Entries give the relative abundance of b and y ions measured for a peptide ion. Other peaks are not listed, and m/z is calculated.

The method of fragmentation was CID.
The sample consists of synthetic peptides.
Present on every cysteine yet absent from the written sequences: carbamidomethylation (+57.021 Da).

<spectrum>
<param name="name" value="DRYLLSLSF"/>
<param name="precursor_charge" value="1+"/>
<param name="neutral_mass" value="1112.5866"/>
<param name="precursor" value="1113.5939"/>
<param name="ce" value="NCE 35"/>
<Mz>366.202 435.199 453.234 548.283 566.318 661.367 679.403 748.399 842.466 861.483 948.515 998.567</Mz>
<rel_int>1 1 1 1 1 2 1 3 1 4 20 100</rel_int>
<label>"y3" "b3" "y4" "b4" "y5" "b5" "y6" "b6" "y7" "b7" "b8" "y8"</label>
</spectrum>

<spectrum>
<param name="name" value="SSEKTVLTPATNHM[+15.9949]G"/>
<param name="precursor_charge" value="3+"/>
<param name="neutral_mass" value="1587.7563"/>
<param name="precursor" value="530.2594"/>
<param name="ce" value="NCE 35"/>
<Mz>175.071 223.075 267.132 288.116 304.114 360.134 372.161 422.685 423.732 432.209 472.258 474.177 479.227 507.777 533.257 558.301 575.224 579.285 615.322 632.325 643.332 646.261 683.852 707.853 743.314 745.409 751.369 757.369 844.362 846.457 957.446 1014.547 1056.514 1115.594</Mz>
<rel_int>1 1 1 1 1 1 100 15 38 1 4 6 4 17 1 5 10 1 1 3 1 7 1 2 34 15 1 1 2 51 1 1 1 1</rel_int>
<label>"b2" "y2" "b5 2+" "y5 2+" "b3" "y3" "y7 2+" "y8 2+" "b8 2+" "b4" "b9 2+" "y4" "y9 2+" "b10 2+" "b5" "b11 2+" "y5" "y11 2+" "b12 2+" "b6" "y12 2+" "y6" "b13 2+" "y13 2+" "y7" "b7" "y14 2+" "b14 2+" "y8" "b8" "y9" "b10" "y10" "b11"</label>
</spectrum>

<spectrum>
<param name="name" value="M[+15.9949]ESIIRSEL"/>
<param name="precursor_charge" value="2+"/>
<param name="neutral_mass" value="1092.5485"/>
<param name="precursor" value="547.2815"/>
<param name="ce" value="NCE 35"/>
<Mz>261.145 277.085 348.177 364.117 365.727 373.697 409.243 417.213 477.201 481.734 504.278 590.285 617.362 730.446 746.387 817.478 833.419 946.520 962.461</Mz>
<rel_int>1 21 4 9 2 4 3 3 8 100 29 10 39 15 13 44 6 3 10</rel_int>
<label>"y2" "b2" "y3" "b3" "y6 2+" "b6 2+" "y7 2+" "b7 2+" "b4" "b8 2+" "y4" "b5" "y5" "y6" "b6" "y7" "b7" "y8" "b8"</label>
</spectrum>

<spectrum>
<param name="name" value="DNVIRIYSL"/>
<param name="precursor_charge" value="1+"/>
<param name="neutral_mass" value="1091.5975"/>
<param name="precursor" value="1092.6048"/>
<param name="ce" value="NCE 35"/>
<Mz>329.146 382.197 442.230 495.281 598.331 651.382 711.415 764.466 863.535 874.478 961.510 977.578</Mz>
<rel_int>1 1 1 1 5 2 1 2 2 2 4 100</rel_int>
<label>"b3" "y3" "b4" "y4" "b5" "y5" "b6" "y6" "y7" "b7" "b8" "y8"</label>
</spectrum>

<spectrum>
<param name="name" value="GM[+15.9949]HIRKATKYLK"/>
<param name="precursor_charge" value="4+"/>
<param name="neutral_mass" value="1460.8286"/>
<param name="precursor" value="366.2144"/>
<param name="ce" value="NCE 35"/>
<Mz>147.113 184.457 204.441 205.064 212.134 228.107 247.139 260.197 270.818 276.181 284.516 306.158 326.705 336.550 370.205 374.245 401.554 405.724 419.931 423.260 426.271 439.248 455.207 456.248 468.943 504.322 520.295 551.355 560.864 601.827 611.308 652.403 723.440 739.403 810.440 851.535</Mz>
<rel_int>6 1 1 3 11 1 1 8 1 2 1 4 3 13 1 14 10 3 100 14 2 28 3 3 4 1 15 2 1 3 1 1 1 1 1 1</rel_int>
<label>"y1" "y4 3+" "b5 3+" "b2" "y3 2+" "b4 2+" "b6 3+" "y2" "b7 3+" "y4 2+" "y7 3+" "b5 2+" "y5 2+" "y8 3+" "b6 2+" "y9 3+" "b10 3+" "b7 2+" "y10 3+" "y3" "y7 2+" "b11 3+" "b4" "b8 2+" "y11 3+" "y8 2+" "b9 2+" "y4" "y9 2+" "b10 2+" "b5" "y5" "y6" "b6" "b7" "y7"</label>
</spectrum>

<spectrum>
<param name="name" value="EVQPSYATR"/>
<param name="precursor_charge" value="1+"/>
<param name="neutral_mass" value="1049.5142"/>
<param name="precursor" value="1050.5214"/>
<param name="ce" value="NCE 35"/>
<Mz>347.204 357.177 454.230 510.267 541.262 597.299 694.352 704.325 775.362 822.410 876.410 921.479</Mz>
<rel_int>2 2 1 6 1 1 27 4 5 4 2 100</rel_int>
<label>"y3" "b3" "b4" "y4" "b5" "y5" "y6" "b6" "b7" "y7" "b8" "y8"</label>
</spectrum>

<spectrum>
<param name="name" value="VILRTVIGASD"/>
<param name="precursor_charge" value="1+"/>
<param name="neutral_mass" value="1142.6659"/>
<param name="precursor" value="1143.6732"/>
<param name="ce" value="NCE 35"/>
<Mz>462.219 482.345 561.288 583.393 662.336 682.461 795.545 818.437 852.567 923.604 931.521 1010.636 1044.605</Mz>
<rel_int>2 18 1 9 1 10 23 9 15 22 12 100 3</rel_int>
<label>"y5" "b4" "y6" "b5" "y7" "b6" "b7" "y8" "b8" "b9" "y9" "b10" "y10"</label>
</spectrum>

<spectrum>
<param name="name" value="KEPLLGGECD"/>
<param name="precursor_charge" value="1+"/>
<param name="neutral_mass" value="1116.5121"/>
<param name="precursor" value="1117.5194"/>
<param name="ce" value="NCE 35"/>
<Mz>355.198 423.118 468.282 480.139 537.161 581.366 638.387 650.245 695.409 763.329 824.451 860.382 984.482 989.424</Mz>
<rel_int>1 1 2 1 4 11 4 13 3 2 17 100 15 5</rel_int>
<label>"b3" "y3" "b4" "y4" "y5" "b5" "b6" "y6" "b7" "y7" "b8" "y8" "b9" "y9"</label>
</spectrum>

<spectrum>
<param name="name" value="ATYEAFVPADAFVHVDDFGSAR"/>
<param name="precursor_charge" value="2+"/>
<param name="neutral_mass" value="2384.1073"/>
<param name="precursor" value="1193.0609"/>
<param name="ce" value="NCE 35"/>
<Mz>333.188 390.210 465.198 536.235 537.278 625.302 652.305 660.820 683.304 718.334 753.852 760.364 767.332 782.372 802.379 809.899 851.913 866.400 867.412 879.425 924.926 925.447 950.462 960.966 998.460 1003.459 1025.487 1026.971 1065.489 1070.487 1102.528 1106.005 1107.019 1136.526 1157.542 1249.596 1283.594 1320.633 1382.663 1435.660 1506.697 1519.722 1603.750 1618.790 1702.818 1733.817 1848.844 1849.887 1920.924 1995.912</Mz>
<rel_int>1 1 1 1 9 2 5 1 6 1 1 1 4 5 4 1 2 5 1 1 2 3 1 5 1 15 2 1 3 2 6 3 2 2 6 4 2 12 5 3 3 4 100 5 10 4 7 4 1 1</rel_int>
<label>"y3" "y4" "b4" "b5" "y5" "y11 2+" "y6" "y12 2+" "b6" "y13 2+" "y14 2+" "b14 2+" "y7" "b7" "y15 2+" "b15 2+" "y16 2+" "y8" "b16 2+" "b8" "b17 2+" "y17 2+" "b9" "y18 2+" "b18 2+" "y9" "y19 2+" "b19 2+" "b10" "b20 2+" "y10" "b21 2+" "y20 2+" "b11" "y21 2+" "y11" "b12" "y12" "b13" "y13" "y14" "b14" "y15" "b15" "y16" "b16" "b17" "y17" "y18" "b18"</label>
</spectrum>

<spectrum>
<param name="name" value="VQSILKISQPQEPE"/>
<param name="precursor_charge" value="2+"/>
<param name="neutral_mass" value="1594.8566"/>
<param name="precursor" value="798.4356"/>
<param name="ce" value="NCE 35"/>
<Mz>228.134 245.113 315.166 374.156 428.250 435.276 502.214 541.334 599.267 611.861 641.356 669.429 676.383 684.872 724.909 727.326 748.901 782.513 814.358 869.545 927.442 997.604 1055.537 1094.657 1168.621 1222.715 1281.705 1351.758 1368.737</Mz>
<rel_int>1 9 1 2 1 1 1 3 100 1 1 3 7 1 2 13 1 10 3 18 6 91 5 1 3 4 1 35 4</rel_int>
<label>"b2" "y2" "b3" "y3" "b4" "b8 2+" "y4" "b5" "y5" "b11 2+" "y11 2+" "b6" "b12 2+" "y12 2+" "b13 2+" "y6" "y13 2+" "b7" "y7" "b8" "y8" "b9" "y9" "b10" "y10" "b11" "y11" "b12" "y12"</label>
</spectrum>

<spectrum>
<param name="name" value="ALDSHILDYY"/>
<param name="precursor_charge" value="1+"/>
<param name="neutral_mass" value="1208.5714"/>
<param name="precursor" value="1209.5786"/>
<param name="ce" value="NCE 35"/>
<Mz>345.145 460.171 524.246 573.255 637.330 686.340 750.414 823.398 865.441 910.430 1025.457 1028.505 1138.542</Mz>
<rel_int>1 1 18 1 49 1 26 3 56 11 3 100 1</rel_int>
<label>"y2" "y3" "b5" "y4" "b6" "y5" "b7" "y6" "b8" "y7" "y8" "b9" "y9"</label>
</spectrum>